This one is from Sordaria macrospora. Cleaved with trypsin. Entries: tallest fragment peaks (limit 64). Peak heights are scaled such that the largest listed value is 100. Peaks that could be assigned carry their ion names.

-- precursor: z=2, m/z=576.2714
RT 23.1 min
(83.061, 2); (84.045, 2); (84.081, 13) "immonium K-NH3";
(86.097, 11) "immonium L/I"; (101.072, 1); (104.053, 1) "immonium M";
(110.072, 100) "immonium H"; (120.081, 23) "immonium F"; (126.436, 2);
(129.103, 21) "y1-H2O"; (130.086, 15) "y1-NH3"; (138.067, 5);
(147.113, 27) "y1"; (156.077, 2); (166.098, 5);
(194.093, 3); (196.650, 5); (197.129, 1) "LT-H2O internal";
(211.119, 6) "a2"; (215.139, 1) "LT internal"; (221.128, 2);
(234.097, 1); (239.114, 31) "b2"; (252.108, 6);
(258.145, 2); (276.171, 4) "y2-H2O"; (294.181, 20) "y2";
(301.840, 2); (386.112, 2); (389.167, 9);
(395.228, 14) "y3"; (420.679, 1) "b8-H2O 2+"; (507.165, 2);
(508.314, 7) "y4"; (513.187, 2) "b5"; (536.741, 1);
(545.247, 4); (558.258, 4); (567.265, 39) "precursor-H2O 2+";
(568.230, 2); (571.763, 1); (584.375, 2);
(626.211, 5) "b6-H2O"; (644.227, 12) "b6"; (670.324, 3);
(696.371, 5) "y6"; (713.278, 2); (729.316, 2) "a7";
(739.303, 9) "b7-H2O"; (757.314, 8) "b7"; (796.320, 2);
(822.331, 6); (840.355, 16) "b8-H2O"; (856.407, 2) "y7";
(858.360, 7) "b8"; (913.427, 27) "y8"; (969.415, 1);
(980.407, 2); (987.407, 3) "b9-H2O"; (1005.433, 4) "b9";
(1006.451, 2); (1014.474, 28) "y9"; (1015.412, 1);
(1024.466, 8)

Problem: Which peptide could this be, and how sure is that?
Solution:
1. HTGC[+57.0215]GMLTFK (prob. 99%)

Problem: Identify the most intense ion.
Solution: The peak at m/z 110.072 is immonium H: the immonium ion of histidine.

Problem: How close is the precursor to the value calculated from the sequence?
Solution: The theoretical value, m/z 576.2704, yields a relative error of +1.7 ppm.

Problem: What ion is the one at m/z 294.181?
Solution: You are looking at y2 at m/z 294.181, which corresponds to the last 2 residues (FK), charge 1+.